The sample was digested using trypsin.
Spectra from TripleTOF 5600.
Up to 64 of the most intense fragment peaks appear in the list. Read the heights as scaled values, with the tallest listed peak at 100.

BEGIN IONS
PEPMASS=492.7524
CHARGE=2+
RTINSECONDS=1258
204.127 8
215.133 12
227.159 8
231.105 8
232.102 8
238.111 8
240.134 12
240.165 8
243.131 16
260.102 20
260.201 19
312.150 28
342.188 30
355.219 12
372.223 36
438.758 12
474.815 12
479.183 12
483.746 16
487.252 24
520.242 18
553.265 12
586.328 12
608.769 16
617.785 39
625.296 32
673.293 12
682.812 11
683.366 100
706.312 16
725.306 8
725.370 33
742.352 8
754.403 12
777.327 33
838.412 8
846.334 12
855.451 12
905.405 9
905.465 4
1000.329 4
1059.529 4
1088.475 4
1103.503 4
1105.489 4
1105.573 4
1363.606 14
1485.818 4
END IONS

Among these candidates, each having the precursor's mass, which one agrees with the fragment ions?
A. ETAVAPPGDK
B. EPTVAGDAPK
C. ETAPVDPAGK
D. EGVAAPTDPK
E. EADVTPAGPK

C (ETAPVDPAGK). Matched b and y ions per candidate: 4 for A, 2 for B, 7 for C, 1 for D and 2 for E.

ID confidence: almost certain, 99%
Fragment annotation: 342.188: y7++, 372.223: y4+, 483.746: parent-H2O++, 487.252: y5+, 586.328: y6+, 683.366: y7+, 754.403: y8+, 855.451: y9+